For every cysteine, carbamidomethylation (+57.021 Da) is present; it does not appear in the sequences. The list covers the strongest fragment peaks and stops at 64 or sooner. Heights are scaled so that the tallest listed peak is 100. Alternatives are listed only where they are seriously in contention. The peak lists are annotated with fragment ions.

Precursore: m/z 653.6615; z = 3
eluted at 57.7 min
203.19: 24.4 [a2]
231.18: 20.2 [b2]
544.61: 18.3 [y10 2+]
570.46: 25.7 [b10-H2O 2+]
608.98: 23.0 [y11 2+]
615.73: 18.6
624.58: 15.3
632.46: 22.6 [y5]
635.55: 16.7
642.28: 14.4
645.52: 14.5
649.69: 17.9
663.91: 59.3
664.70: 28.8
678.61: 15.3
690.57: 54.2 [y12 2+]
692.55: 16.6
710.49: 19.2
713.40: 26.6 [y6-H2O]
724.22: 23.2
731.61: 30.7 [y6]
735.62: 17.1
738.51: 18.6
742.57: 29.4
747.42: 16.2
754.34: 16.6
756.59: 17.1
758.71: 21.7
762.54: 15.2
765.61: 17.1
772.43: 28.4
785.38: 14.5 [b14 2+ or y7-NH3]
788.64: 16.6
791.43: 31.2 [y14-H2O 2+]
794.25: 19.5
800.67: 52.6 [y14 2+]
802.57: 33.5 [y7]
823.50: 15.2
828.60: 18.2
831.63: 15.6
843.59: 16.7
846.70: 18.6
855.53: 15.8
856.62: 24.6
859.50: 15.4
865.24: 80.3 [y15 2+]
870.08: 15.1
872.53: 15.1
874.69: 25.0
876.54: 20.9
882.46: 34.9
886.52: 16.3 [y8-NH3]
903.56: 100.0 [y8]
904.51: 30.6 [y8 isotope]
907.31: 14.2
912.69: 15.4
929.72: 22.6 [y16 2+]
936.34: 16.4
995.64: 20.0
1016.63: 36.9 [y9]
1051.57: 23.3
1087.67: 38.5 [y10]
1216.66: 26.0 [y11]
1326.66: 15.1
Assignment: TEEGYYEAITAVELKSR, probability 99%
Modifications: none
Formula: C86H135N21O31
Theoretical neutral mass: 1957.9633 Da
Precursor error: -0.3 ppm
Explained intensity: 46%
Bond coverage: 11 of 16
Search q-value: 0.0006
Precursor neutral mass: 1957.963 Da

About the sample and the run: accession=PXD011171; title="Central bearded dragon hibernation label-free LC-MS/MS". The material is from Pogona vitticeps. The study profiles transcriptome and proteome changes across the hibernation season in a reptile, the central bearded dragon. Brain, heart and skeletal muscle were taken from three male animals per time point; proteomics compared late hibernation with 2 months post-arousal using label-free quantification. Proteolytic enzyme: trypsin. Mass spectrometer used: Orbitrap Fusion Lumos. Fragments were measured at unit resolution, so match them within 0.5 m/z.